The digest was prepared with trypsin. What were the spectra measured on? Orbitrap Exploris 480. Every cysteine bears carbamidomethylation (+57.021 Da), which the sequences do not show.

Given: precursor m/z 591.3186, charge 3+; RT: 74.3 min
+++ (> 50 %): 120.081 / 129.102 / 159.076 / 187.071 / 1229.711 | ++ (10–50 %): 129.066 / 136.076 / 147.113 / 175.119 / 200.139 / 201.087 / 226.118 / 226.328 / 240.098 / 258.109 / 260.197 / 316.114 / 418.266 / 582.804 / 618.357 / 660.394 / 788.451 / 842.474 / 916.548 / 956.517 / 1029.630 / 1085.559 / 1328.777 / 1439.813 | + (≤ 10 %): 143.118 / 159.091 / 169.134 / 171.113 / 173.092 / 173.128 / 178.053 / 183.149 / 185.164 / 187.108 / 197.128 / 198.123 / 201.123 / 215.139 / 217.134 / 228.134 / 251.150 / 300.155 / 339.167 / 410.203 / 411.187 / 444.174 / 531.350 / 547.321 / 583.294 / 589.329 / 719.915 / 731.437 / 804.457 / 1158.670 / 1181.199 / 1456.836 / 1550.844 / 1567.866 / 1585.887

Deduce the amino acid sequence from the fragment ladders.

For the precursor at m/z 591.3186 in charge state 3+, the neutral mass is 1770.934 Da.

y series (read from the C-terminus; start 19.018, water plus a proton):
y1 147.113: +128.095 = K
y2 260.197: +113.084 = L/I
y4 418.266: +158.069 = a gap that may be A + S, or G + T (this step gives no order)
y5 531.350: +113.084 = L/I
y6 660.394: +129.044 = E
y7 788.451: +128.057 = Q
y8 916.548: +128.097 = K
y9 1029.630: +113.082 = L/I
y10 1158.670: +129.040 = E
y11 1229.711: +71.041 = A
y12 1328.777: +99.066 = V
y13 1456.836: +128.059 = Q
y14 1585.887: +129.051 = E
Step from the last y ion to MH+: 186.05 = a gap that may be A + D, or E + G (this step gives no order)

b series, read from the N-terminus, starting from a proton (1.007):
b? 187.071: +186.064 = a gap that may be W, or A + D, or E + G (this step gives no order)
b? 316.114: +129.043 = E
b? 444.174: +128.060 = Q

What the steps support is <gap 186.064>EQVAELKQEL<gap 158.069>LK; they leave the rest open. Any L could be I.

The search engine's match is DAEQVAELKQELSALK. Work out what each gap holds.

186.064 Da is DA, whose residues add up to 186.064.
158.069 Da is SA, whose residues add up to 158.069.
Its calculated mass is 1770.936 Da, and the precursor gives 1770.934.

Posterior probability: 99%
Peak assignments:
m/z 159.08: a2
m/z 129.10: y1-H2O
m/z 187.07: b2
m/z 1229.71: y11
m/z 147.11: y1
m/z 788.45: y7
m/z 1029.63: y9
m/z 916.55: y8
m/z 240.10: EQ-H2O internal
m/z 1439.81: y13-NH3
m/z 258.11: EQ internal
m/z 201.09: AE internal
m/z 260.20: y2
m/z 1328.78: y12
m/z 316.11: b3
m/z 660.39: y6
m/z 418.27: y4
m/z 200.14: QV-CO internal
m/z 171.11: VA internal
m/z 173.09: AE-CO internal
m/z 1158.67: y10
m/z 531.35: y5
m/z 1567.87: y14-H2O
m/z 300.16: VAE internal
m/z 143.12: VA-CO internal
m/z 719.92: y13-H2O++
m/z 1456.84: y13
m/z 1585.89: y14
m/z 201.12: y4-NH3++
m/z 444.17: b4
m/z 228.13: QV internal